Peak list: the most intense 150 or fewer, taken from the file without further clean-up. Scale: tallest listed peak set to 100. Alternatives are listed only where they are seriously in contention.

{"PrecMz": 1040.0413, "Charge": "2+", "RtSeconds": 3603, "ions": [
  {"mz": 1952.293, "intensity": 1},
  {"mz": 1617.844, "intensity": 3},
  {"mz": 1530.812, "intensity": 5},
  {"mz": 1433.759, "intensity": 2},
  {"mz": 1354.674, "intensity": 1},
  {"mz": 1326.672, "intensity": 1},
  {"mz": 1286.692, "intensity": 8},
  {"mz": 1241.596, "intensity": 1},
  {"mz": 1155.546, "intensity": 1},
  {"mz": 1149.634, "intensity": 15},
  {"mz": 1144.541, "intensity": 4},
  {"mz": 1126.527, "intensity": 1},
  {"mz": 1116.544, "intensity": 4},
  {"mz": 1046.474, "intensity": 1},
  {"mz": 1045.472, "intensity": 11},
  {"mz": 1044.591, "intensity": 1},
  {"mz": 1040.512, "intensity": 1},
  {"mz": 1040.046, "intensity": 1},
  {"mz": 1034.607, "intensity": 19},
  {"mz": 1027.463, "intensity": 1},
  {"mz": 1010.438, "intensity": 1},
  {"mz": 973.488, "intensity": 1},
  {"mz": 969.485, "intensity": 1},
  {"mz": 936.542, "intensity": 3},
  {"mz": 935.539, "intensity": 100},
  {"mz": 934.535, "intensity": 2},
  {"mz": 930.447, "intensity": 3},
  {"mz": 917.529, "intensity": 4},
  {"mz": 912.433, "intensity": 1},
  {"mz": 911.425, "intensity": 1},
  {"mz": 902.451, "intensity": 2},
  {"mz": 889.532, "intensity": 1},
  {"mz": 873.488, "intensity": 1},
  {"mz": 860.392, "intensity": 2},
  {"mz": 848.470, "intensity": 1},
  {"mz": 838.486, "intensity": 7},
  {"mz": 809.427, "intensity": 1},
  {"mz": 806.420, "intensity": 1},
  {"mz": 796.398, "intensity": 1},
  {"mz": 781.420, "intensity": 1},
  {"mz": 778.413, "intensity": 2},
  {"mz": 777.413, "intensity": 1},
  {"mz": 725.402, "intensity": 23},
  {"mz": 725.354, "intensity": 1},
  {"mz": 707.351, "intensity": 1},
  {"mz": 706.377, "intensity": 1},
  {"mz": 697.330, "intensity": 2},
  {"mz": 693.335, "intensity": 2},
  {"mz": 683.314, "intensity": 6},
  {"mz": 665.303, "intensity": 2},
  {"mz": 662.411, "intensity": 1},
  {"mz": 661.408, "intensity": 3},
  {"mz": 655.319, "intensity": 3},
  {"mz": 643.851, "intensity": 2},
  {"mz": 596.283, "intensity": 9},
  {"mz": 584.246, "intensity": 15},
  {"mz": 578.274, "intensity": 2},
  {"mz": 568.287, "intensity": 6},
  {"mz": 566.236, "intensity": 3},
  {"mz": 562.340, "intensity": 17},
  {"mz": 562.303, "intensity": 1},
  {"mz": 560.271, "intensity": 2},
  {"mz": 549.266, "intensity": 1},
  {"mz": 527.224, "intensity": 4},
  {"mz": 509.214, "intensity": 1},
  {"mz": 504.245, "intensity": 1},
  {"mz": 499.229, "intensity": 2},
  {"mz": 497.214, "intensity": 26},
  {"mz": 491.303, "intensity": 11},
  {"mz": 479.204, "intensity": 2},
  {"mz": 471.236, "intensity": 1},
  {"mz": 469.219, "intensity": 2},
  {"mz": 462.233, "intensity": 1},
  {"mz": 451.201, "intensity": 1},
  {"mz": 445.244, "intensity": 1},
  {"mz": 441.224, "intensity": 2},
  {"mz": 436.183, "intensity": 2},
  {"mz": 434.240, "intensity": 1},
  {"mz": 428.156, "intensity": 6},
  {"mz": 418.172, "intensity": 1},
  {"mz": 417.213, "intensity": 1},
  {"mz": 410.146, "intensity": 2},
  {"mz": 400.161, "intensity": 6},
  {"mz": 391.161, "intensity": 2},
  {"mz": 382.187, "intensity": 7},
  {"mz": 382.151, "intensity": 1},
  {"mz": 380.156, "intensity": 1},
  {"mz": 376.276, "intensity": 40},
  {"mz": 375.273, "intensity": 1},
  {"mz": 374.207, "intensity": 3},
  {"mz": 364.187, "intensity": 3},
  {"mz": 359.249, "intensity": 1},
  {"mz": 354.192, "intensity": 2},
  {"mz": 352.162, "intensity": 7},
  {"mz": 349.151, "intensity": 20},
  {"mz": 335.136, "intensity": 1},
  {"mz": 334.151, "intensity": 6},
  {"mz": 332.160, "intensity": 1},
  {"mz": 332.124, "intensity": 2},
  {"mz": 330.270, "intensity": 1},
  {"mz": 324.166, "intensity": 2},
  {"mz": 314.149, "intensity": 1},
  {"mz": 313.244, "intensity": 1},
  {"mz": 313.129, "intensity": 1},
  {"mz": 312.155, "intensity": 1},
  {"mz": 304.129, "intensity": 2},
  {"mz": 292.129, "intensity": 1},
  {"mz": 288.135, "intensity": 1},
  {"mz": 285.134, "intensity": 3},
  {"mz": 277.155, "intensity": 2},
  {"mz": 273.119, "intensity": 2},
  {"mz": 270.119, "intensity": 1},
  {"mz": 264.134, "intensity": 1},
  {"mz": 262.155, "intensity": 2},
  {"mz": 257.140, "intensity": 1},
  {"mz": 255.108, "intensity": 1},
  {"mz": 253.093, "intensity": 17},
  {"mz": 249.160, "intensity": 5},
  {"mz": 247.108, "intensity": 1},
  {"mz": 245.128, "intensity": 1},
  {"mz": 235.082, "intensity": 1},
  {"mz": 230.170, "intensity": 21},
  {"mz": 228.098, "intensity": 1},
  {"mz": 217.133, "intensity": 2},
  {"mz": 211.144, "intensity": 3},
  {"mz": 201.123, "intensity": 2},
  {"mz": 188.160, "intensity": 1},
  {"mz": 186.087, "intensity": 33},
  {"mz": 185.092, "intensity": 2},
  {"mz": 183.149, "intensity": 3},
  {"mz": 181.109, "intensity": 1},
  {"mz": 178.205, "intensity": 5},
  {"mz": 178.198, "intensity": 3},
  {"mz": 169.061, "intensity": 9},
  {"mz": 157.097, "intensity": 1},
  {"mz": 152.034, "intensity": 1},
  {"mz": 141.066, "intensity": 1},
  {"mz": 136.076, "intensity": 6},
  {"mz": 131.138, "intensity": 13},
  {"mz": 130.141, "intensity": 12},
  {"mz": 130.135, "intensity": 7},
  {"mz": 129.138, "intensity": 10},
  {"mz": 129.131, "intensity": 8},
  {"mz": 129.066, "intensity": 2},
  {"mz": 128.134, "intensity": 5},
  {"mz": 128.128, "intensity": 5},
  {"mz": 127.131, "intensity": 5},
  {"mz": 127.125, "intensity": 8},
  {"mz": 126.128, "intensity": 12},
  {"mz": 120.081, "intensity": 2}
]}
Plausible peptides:
  GQYISPFHDVPIYADK[TMT6plex], probability 99%
Formula: C95[13C]4H144N21[15N]O27
Calculated monoisotopic mass: 2078.0676 Da
Error: +0.2 ppm
Explained intensity: 81%
Bond coverage: 14 of 15
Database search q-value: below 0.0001
Source protein: Inorganic pyrophosphatase (Ppa1, Q9D819)
Protein positions: 26-41
Measured neutral mass: 2078.068 Da
Residues the ladder does not order: G1-Q2
Matched peaks:
* 376.276 = y1
* 491.303 = y2
* 562.340 = y3
* 725.402 = y4
* 838.486 = y5
* 935.539 = y6
* 1034.607 = y7
* 1149.634 = y8
* 1286.692 = y9
* 643.851 = y9++
* 1433.759 = y10
* 1530.812 = y11
* 1617.844 = y12
* 809.427 = y12++
* 186.087 = b2
* 349.151 = b3
* 462.233 = b4
* 549.266 = b5
* 930.447 = b8
* 1045.472 = b9
* 1144.541 = b10
* 1241.596 = b11
* 1354.674 = b12
* 359.249 = y1-NH3
* 917.529 = y6-H2O
* 169.061 = b2-NH3
* 332.124 = b3-NH3
* 1027.463 = b9-H2O
* 1126.527 = b10-H2O
* 434.240 = a4
* 902.451 = a8
* 1116.544 = a10
* 1040.046 = prec++
* 157.097 = SP-CO internal
* 183.149 = PI-CO internal
* 185.092 = SP internal
* 201.123 = IS internal
* 211.144 = PI internal
* 217.133 = PF-CO internal
* 245.128 = PF internal
* 249.160 = YI-CO internal
* 253.093 = HD internal
* 257.140 = FH-CO internal
* 264.134 = QY-CO internal
* 277.155 = YI internal
* 285.134 = FH internal
* 292.129 = QY internal
* 312.155 = DVP internal
* 314.149 = SPF-H2O internal
* 332.160 = SPF internal
* 352.162 = HDV internal
* 364.187 = YIS internal
* 374.207 = PIY internal
* 382.187 = PFH internal
* 400.161 = FHD internal
* 445.244 = ISPF internal
* 469.219 = SPFH internal
* 497.214 = PFHD internal
* 499.229 = FHDV internal
* 560.271 = PIYAD internal
* 596.283 = PFHDV internal
* 693.335 = PFHDVP internal
* 120.081 = Imm-F
* 136.076 = Imm-Y
* 230.170 = whole tag
* 126.128 = reporter ion
* 127.125 = reporter ion
* 127.131 = reporter ion
* 128.128 = reporter ion
* 128.134 = reporter ion
* 129.131 = reporter ion
* 129.138 = reporter ion
* 130.135 = reporter ion
* 130.141 = reporter ion
* 131.138 = reporter ion
* 936.542 = y6 M+1
* 1046.474 = b9 M+1

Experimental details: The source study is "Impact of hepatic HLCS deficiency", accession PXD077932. Sampled organism(s): Mus musculus. Conditions of this sample: run type: fraction series; material: liver; genotype: Hlcs floxed; time: 24 h fasted; tmt mix: eGFP-injected control and iCre-injected Hlcs liver knockout; fraction: 13. The protease used was trypsin. Fragmentation by HCD; spectra measured on Orbitrap Fusion Lumos.